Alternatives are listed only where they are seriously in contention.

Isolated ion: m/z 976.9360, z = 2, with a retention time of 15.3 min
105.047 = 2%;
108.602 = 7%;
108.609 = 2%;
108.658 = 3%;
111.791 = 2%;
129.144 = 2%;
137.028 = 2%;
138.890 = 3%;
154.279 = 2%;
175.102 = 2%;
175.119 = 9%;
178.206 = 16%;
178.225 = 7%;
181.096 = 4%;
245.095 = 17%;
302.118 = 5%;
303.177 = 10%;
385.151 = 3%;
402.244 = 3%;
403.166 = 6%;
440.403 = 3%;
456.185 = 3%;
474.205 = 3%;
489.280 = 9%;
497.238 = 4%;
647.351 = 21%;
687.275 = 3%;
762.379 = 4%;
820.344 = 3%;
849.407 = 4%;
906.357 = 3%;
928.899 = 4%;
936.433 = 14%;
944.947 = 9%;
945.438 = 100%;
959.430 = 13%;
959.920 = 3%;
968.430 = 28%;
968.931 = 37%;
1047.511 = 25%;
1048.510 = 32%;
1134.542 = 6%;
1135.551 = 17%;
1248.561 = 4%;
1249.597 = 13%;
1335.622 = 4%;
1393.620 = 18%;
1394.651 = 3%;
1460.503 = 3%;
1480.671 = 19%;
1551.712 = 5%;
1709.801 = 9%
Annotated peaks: [(175.119, "y1"), (303.177, "y2"), (402.244, "y3"), (489.280, "y4"), (647.351, "y6"), (762.379, "y7"), (849.407, "y8"), (1047.511, "y10"), (1134.542, "y11"), (1335.622, "y13"), (245.095, "b2"), (302.118, "b3"), (403.166, "b4"), (474.205, "b5"), (906.357, "b10"), (181.096, "b2-CH4SO"), (385.151, "b4-H2O"), (456.185, "b5-H2O"), (497.238, "b6-CH4SO"), (687.275, "b8-H2O"), (944.947, "precursor-CH4SO++"), (968.430, "precursor-NH3++"), (968.931, "precursor-NH3++ isotope")]
Call: PM[+15.9949]GTASGSNSPTSDSASVQR [99%]
Mods: oxidation on M2
Chemical formula: C75H125N25O34S
Precursor mass error: +1.7 ppm
Matched intensity: 41%
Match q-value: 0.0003
Peptide ends: one end was not made by the enzyme

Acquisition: Conditions of this sample: run type: standard; material: synthetic tryptic peptide pool. For these measurements the instrument was Orbitrap Fusion ETD and fragmentation was done by HCD. No biological sample was used; the peptides were synthesised.